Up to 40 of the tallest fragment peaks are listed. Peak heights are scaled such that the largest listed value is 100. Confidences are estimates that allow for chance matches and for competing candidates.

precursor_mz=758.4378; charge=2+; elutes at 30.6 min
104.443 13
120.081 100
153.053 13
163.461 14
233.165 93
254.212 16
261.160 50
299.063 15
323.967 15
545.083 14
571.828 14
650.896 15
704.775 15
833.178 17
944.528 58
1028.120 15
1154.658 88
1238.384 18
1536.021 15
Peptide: IFTPIDIIVDEIK - 0.90
Mods: none
Elemental formula: C72H118N14O21
Calculated monoisotopic mass: 1514.8596 Da
Precursor error: +1.0 ppm
Explained intensity: 65%
Bonds covered: 3 of 12
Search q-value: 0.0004
Precursor neutral mass: 1514.861 Da
Fragment matches: 944.528 (y8), 1154.658 (y10), 261.160 (b2), 233.165 (a2), 120.081 (Imm-F)

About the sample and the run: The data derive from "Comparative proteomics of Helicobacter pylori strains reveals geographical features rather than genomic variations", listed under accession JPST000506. Sample conditions: organism: Helicobacter pylori. Enzyme used for proteolysis: trypsin.